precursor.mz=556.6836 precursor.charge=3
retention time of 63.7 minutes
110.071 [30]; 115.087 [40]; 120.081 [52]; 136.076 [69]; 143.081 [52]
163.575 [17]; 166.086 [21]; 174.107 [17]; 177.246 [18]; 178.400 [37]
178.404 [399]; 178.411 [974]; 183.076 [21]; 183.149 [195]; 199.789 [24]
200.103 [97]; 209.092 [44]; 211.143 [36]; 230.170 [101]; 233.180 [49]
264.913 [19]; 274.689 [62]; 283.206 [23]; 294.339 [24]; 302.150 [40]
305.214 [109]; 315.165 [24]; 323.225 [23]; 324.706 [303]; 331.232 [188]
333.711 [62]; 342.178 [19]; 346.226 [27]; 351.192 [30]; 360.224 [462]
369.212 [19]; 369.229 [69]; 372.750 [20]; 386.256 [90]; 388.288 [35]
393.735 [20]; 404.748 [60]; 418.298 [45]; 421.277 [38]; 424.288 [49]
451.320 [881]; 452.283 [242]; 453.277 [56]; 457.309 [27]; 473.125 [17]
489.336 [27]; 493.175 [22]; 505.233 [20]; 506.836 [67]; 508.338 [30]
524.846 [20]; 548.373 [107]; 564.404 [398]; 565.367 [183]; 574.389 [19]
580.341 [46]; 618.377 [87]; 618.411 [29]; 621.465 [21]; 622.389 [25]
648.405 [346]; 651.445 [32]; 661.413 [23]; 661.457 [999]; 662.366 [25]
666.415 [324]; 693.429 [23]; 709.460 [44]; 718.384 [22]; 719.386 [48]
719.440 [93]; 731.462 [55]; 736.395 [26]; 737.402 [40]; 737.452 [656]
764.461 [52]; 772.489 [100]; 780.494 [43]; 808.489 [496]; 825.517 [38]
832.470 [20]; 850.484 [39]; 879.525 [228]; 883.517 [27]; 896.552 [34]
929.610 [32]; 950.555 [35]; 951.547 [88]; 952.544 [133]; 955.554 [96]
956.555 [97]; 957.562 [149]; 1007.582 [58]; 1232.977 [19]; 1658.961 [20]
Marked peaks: 115.087 (internal AA-CO), 120.081 (imm. F), 143.081 (internal AA), 183.149 (internal PL-CO), 200.103 (internal AQ), 211.143 (internal PL), 305.214 (intact tag), 315.165 (internal TAAA), 331.232 (y3^2), 342.178 (internal AAAQ), 424.288 (a1), 451.320 (y1), 452.283 (b1), 564.404 (y2), 565.367 (b2), 648.405 (b3-H2O), 661.457 (y3), 666.415 (b3), 709.460 (a4), 719.440 (b4-H2O), 737.452 (b4), 772.489 (y4-NH3), 780.494 (a5), 808.489 (b5), 879.525 (b6), 1007.582 (b7)
Possible sequences:
* (+304.21)-FLTAAAQPLK(+304.21), 99%
Chemical formula: C66[13C]14H132N14[15N]4O19
Monoisotopic mass: 1667.0267 Da
Precursor error: +1.3 ppm
Share of listed intensity explained: 54%
Bonds covered: 9 of 9
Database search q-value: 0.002
Protein: Triokinase/FMN cyclase (TKFC, Q3LXA3)
Protein's organism: Homo sapiens
Neutral mass: 1667.029 Da
Peptide ends: one end was not made by the enzyme
Order not shown by the fragments: none

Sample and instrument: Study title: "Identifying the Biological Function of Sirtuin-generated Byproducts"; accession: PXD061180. Taxonomy: Homo sapiens. Sample details: strain: HCT116; material: cell lysate; extract: soluble fraction after 48-58 °C heat gradient; multiplexed treatments: water control, O-acetyl-ADP-ribose, ADP-ribose, nicotinamide, NAD, AMP (1 mM each). Digestion of the proteins employed trypsin. For these measurements the instrument was Orbitrap Fusion Lumos and fragmentation was done by HCD.